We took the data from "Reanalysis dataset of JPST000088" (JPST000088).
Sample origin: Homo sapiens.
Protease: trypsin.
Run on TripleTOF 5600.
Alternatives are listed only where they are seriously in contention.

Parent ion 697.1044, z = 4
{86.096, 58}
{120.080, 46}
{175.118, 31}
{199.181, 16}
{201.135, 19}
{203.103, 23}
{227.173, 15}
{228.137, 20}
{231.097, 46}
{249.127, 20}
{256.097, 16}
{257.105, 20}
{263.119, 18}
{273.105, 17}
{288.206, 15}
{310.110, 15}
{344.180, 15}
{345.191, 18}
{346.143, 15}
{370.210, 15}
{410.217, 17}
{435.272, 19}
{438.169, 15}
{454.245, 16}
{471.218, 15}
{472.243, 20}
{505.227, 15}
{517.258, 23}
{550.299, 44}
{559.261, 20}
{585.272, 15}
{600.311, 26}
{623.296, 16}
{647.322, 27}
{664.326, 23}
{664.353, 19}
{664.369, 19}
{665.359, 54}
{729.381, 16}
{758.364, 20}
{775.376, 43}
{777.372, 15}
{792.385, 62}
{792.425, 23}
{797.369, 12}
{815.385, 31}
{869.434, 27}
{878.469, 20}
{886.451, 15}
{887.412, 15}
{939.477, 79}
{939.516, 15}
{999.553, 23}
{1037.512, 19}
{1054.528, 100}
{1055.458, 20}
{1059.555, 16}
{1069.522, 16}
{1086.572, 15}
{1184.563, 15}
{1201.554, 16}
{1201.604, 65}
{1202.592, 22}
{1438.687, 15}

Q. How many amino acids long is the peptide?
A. Residues: 24.

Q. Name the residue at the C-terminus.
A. Arginine, i.e. R.

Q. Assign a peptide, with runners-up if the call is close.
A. TEIQQQSALSLLNGTFDFQNDFLR - confident, 99%

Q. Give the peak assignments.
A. y7 (939.48); y6 (792.39); Imm-L/I (86.10); Imm-F (120.08); b2 (231.10); y4 (550.30); y6-NH3 (775.38); y1 (175.12); b7 (815.39); y5-NH3 (647.32); b5 (600.31); a2 (203.10); int(LN) (228.14); b4 (472.24); y3 (435.27); y5 (664.35); y9 (1201.55); b10-NH3 (1069.52); int(IQQ) (370.21); y2 (288.21); b3 (344.18); b7-H2O (797.37)